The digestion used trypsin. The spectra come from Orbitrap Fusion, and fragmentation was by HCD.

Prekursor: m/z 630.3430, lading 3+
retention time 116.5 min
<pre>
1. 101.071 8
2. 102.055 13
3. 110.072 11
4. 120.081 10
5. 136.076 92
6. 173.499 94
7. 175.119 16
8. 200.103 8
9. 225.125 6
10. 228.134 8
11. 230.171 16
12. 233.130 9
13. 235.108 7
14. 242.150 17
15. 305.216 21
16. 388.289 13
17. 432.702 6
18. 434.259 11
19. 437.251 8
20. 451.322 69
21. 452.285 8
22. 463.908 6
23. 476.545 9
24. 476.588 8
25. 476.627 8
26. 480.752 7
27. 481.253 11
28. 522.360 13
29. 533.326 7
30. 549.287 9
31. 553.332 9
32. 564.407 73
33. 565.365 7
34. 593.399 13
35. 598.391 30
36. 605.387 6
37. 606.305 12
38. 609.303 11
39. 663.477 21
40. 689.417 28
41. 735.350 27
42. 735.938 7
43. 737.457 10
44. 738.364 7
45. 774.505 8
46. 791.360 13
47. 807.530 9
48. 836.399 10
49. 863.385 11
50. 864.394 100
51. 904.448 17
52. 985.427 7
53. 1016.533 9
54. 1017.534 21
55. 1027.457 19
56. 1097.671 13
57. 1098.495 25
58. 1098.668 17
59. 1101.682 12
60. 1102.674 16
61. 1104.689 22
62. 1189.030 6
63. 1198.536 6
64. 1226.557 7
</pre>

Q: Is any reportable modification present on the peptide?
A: Yes. On the peptide: a TMTpro tag on the N-terminus, deamidation on Q4 and a TMTpro tag on K11.

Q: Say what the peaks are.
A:
101.071	Imm-Q
102.055	Imm-E
136.076	Imm-Y
200.103	internal AQ
228.134	internal QV
235.108	internal YA
305.216	whole tag
434.259	b1
451.322	y1
549.287	b2
564.407	y2
606.305	b3
663.477	y3
735.350	b4
774.505	y4-NH3
836.399	a5
864.394	b5
1027.457	b6
1098.495	b7
1226.557	b8

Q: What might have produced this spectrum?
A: (tmtpro)-EDGQ(deam)EYAQVIK(tmtpro) [secure, 99%]

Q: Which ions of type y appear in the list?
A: y1, y2 and y3.

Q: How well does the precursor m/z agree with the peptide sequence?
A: Calculated m/z 630.3431 implies an error of -0.2 ppm.